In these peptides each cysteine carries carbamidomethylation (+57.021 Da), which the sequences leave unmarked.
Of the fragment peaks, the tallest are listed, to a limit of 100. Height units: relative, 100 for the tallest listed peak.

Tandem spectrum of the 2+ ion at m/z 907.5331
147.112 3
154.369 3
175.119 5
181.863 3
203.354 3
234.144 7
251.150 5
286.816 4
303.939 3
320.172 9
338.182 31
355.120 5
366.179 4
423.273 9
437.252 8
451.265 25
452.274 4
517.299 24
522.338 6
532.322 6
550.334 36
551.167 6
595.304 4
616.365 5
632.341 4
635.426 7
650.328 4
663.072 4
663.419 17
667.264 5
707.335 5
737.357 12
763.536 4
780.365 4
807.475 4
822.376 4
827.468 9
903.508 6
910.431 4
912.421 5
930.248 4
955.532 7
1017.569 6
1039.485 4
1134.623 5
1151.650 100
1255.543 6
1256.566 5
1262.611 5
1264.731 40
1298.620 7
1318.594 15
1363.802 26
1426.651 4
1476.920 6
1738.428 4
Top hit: ISHLVLPVQPENALKR, 99%
Modified residues: none
Elemental formula: C82H140N24O22
Theoretical neutral mass: 1813.0574 Da
Mass error: -3.2 ppm
Matched intensity: 64%
Protein match: Torsin-1A-interacting protein 1 (TOR1AIP1, Q5JTV8)
Taxon: Homo sapiens
Order not shown by the fragments: I1-S2, P7-V8, P10-K15
Peak labels: {"175.119": "y1", "251.150": "HL internal", "320.172": "b3-H2O", "338.182": "b3", "423.273": "a4", "437.252": "SHLV internal", "451.265": "b4", "522.338": "a5", "532.322": "b5-H2O", "550.334": "b5", "635.426": "a6", "663.419": "b6", "807.475": "y14(2+)", "827.468": "y7", "955.532": "y8", "1134.623": "y10-NH3", "1151.650": "y10", "1264.731": "y11", "1363.802": "y12"}

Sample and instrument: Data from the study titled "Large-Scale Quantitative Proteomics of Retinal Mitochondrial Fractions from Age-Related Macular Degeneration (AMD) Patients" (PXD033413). The sample is from Homo sapiens. The sample: material: retinal pigment epithelium, organelle-enriched fraction; clinical group: early AMD (Minnesota Grading System stage 2). The protease here was trypsin. Note that the instrument was Orbitrap Fusion Lumos.